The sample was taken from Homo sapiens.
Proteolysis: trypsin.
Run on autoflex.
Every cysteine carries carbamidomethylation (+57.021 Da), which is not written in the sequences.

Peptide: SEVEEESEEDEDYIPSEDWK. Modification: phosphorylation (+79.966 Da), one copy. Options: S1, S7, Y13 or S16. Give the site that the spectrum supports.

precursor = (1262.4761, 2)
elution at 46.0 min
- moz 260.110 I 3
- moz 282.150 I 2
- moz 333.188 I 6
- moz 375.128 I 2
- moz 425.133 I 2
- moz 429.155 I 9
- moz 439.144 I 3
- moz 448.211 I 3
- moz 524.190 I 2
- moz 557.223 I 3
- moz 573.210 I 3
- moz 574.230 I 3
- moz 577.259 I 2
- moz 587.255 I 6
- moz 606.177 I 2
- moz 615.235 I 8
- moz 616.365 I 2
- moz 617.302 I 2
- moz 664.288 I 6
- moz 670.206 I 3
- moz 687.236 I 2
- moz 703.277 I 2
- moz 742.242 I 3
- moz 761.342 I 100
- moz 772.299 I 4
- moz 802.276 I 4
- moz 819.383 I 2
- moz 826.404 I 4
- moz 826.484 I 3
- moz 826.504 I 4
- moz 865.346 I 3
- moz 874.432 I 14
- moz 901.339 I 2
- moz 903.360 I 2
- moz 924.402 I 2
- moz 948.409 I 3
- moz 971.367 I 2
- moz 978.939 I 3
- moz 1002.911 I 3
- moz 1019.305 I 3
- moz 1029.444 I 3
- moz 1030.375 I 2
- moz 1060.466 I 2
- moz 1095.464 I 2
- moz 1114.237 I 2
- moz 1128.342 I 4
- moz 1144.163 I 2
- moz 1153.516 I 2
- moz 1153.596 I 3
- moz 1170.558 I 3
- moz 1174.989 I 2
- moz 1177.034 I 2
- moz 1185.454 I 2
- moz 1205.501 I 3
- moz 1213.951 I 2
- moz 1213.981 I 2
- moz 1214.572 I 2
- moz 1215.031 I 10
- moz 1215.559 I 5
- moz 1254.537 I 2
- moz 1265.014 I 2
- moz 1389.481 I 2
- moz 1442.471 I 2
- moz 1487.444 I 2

Modified at S7: SEVEEES[Phospho]EEDEDYIPSEDWK. S7 accounts for b5+ at 574.230 and b6+ at 703.277, which S1 cannot do. Localization to S7 is in line with b9+ at 1128.342 and b12+ at 1487.444; localization to Y13 is not. y5+ at 664.288, y6+ at 761.342 and y7+ at 874.432 can be matched with the modification on S7, but not with it on S16.

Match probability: 98%
Identified fragments:
* 333.188 = y2+
* 429.155 = internal PSED
* 448.211 = y3+
* 574.230 = b5+
* 577.259 = y4+
* 615.235 = internal PSEDW
* 664.288 = y5+
* 703.277 = b6+
* 761.342 = y6+
* 772.299 = b7-H3PO4+
* 874.432 = y7+
* 901.339 = b8-H3PO4+
* 1030.375 = b9-H3PO4+
* 1128.342 = b9+
* 1389.481 = b12-H3PO4+
* 1487.444 = b12+